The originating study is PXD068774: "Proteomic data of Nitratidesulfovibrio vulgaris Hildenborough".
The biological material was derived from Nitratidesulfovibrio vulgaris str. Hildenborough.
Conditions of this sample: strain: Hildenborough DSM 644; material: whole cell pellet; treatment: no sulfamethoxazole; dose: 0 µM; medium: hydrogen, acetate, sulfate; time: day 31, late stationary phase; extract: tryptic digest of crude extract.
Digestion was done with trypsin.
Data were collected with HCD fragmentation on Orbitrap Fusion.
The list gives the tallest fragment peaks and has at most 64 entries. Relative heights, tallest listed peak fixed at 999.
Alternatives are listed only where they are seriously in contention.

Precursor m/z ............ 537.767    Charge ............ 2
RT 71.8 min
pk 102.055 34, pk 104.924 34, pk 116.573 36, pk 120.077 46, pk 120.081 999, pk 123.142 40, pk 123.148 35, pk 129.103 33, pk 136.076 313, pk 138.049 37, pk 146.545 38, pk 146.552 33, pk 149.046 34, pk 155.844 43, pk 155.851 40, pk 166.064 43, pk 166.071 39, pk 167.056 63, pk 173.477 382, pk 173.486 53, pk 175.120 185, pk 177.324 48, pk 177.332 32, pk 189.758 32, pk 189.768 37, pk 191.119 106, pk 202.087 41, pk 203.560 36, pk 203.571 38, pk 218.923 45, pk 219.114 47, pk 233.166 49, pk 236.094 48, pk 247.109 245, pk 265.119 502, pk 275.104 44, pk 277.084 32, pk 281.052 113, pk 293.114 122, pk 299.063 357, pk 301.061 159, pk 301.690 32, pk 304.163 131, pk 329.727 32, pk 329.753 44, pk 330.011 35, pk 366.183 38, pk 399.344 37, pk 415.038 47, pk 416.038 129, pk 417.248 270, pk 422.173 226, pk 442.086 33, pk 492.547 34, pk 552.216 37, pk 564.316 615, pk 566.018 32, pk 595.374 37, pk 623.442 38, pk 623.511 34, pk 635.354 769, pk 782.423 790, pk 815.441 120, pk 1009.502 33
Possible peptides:
- EYFAFIER [0.99]
PTMs: none | Intensity explained: 63% | Cleavages seen: 6 of 7 | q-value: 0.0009 | Protein: Methylenetetrahydrofolate reductase (metF, Q72DD2) | Residues the ladder does not order: E1-Y2
Assignments: 102.055 = a1, 120.081 = imm F, 136.076 = imm Y, 175.120 = y1, 191.119 = internal-FA-CO, 219.114 = internal-FA, 265.119 = a2, 275.104 = b2-H2O, 293.114 = b2, 304.163 = y2, 366.183 = internal-FAF, 417.248 = y3, 422.173 = b3-H2O, 564.316 = y4, 635.354 = y5, 782.423 = y6